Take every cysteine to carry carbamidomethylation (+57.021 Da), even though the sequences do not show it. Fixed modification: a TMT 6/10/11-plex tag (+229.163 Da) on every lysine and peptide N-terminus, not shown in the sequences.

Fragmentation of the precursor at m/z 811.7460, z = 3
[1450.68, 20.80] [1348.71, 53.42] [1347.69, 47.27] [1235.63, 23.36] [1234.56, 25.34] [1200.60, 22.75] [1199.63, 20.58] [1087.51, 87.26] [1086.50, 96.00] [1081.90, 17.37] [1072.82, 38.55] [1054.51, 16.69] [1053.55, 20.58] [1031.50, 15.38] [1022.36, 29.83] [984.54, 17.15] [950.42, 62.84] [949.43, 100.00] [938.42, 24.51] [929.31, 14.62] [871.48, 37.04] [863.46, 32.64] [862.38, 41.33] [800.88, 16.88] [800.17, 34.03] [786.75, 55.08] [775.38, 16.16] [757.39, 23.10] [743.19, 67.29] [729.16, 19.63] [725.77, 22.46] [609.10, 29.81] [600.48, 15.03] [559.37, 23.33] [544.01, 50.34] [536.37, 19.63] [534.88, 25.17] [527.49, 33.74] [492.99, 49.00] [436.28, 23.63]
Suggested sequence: ASPSGQNISYIHSSSESVTPR
Confidence in the match: 0.99
Formula: C100[13C]4H166N29[15N]O37
Calculated monoisotopic mass: 2432.2135 Da
Precursor mass error: +1.1 ppm
Share of listed intensity explained: 68%
Bonds covered: 12 of 20
Source protein: SWI/SNF-related matrix-associated actin-dependent regulator of chromatin subfamily A-like protein 1 (SMARCAL1, Q9NZC9)
Organism: Homo sapiens
Precursor neutral mass: 2432.216 Da
Order not fixed by the main ion series: A1-Q6, S15-E16, S17-V18, P20-R21
Peak labels:
[1450.68, 20.80] [unassigned] [1348.71, 53.42] [unassigned] [1347.69, 47.27] [b11] [1235.63, 23.36] [b10 iso1] [1234.56, 25.34] [b10] [1200.60, 22.75] [unassigned] [1199.63, 20.58] [y11] [1087.51, 87.26] [unassigned] [1086.50, 96.00] [y10] [1081.90, 17.37] [b19²⁺] [1072.82, 38.55] [unassigned] [1054.51, 16.69] [unassigned] [1053.55, 20.58] [b9-H2O] [1031.50, 15.38] [b18²⁺] [1022.36, 29.83] [unassigned] [984.54, 17.15] [b8] [950.42, 62.84] [y9 iso1] [949.43, 100.00] [y9] [938.42, 24.51] [b16²⁺] [929.31, 14.62] [unassigned] [871.48, 37.04] [b7] [863.46, 32.64] [unassigned] [862.38, 41.33] [y8] [800.88, 16.88] [unassigned] [800.17, 34.03] [unassigned] [786.75, 55.08] [b13²⁺] [775.38, 16.16] [y7] [757.39, 23.10] [b6] [743.19, 67.29] [b12²⁺] [729.16, 19.63] [unassigned] [725.77, 22.46] [y13²⁺] [609.10, 29.81] [unassigned] [600.48, 15.03] [y11²⁺] [559.37, 23.33] [y5] [544.01, 50.34] [y10²⁺] [536.37, 19.63] [b9²⁺] [534.88, 25.17] [y10-H2O²⁺] [527.49, 33.74] [unassigned] [492.99, 49.00] [b8²⁺] [436.28, 23.63] [b7²⁺]

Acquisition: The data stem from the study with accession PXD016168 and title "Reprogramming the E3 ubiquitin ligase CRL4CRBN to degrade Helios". Sampled organism(s): Homo sapiens. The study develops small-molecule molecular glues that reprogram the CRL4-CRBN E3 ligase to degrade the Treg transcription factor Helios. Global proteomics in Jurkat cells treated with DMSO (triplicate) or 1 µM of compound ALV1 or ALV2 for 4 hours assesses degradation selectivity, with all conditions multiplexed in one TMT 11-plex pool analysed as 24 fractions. Experimental condition: run type: fraction series; strain: Jurkat; material: cells; health: T-cell acute lymphoblastic leukemia cell line; time: 4 hours; tmt channels: vehicle (DMSO) x3, ALV1 1 µM, ALV2 1 µM; fraction: 4. The enzyme used for digestion was trypsin. Mass spectrometer: Orbitrap Fusion Lumos. Fragmentation method: CID. Fragment masses are of low resolution, good to about 0.5 m/z.